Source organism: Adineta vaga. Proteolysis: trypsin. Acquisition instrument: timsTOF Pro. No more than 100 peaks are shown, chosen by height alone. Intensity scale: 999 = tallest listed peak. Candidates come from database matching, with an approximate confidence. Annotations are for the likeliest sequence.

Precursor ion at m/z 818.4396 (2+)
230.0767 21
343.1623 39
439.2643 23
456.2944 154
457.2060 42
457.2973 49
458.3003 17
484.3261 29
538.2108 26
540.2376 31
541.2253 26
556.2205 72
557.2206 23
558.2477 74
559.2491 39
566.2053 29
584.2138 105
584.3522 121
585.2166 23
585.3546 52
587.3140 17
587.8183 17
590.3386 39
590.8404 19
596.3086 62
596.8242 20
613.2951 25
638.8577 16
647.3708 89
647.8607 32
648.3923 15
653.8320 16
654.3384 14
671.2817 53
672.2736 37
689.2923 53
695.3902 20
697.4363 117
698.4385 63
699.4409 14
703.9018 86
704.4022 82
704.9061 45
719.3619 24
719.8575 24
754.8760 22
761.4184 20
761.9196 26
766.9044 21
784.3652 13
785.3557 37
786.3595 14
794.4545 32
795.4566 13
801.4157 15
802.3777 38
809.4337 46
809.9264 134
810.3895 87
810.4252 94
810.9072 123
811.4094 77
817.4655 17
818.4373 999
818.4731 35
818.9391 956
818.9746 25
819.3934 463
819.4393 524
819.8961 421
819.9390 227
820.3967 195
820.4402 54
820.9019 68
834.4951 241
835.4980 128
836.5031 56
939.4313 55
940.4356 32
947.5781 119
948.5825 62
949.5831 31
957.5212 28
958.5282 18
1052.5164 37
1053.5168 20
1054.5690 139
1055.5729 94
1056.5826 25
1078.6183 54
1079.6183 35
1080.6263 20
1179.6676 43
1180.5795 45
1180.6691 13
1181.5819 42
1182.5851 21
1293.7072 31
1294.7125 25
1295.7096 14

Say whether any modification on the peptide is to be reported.
No, nothing to report.

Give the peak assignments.
230.0767 b2, 343.1623 b3, 439.2643 y4-NH3, 456.2944 y4, 457.2060 b4, 457.2973 y4 isotope, 458.3003 y4 2nd isotope, 540.2376 b5-H2O, 541.2253 b5-NH3, 558.2477 b5, 559.2491 b5 isotope, 584.3522 y5, 585.3546 y5 isotope, 590.3386 y10++, 590.8404 y10++ isotope, 671.2817 b6-H2O, 672.2736 b6-NH3, 689.2923 b6, 695.3902 y12-NH3++, 697.4363 y6, 698.4385 y6 isotope, 699.4409 y6 2nd isotope, 703.9018 y12++, 704.4022 y12++ isotope, 704.9061 y12++ 2nd isotope, 761.4184 y13++, 761.9196 y13++ isotope, 784.3652 b7-H2O, 785.3557 b7-NH3, 786.3595 b7-NH3 isotope, 802.3777 b7, 809.4337 precursor-H2O++, 809.9264 precursor-NH3++, 810.4252 precursor-NH3++ isotope, 818.4373 precursor++, 818.9391 precursor++ isotope, 819.4393 precursor++ 2nd isotope, 819.9390 precursor++ 3rd isotope, 834.4951 y7, 835.4980 y7 isotope, 836.5031 y7 2nd isotope, 939.4313 b8, 940.4356 b8 isotope, 947.5781 y8, 948.5825 y8 isotope, 949.5831 y8 2nd isotope, 1052.5164 b9, 1053.5168 b9 isotope, 1078.6183 y9, 1079.6183 y9 isotope, 1080.6263 y9 2nd isotope, 1179.6676 y10, 1180.5795 b10, 1180.6691 y10 isotope, 1181.5819 b10 isotope, 1182.5851 b10 2nd isotope, 1293.7072 y11, 1294.7125 y11 isotope, 1295.7096 y11 2nd isotope

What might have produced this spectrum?
NDLNTMIHLQPAIR
Assignment confidence: 0.99
Likely co-fragmented peptide: EAMDHPYFYPIVR, charge 2, m/z 819.40; its peaks: 484.3261 y4, 584.2138 b5, 794.4545 y6, 957.5212 y7, 1054.5690 y8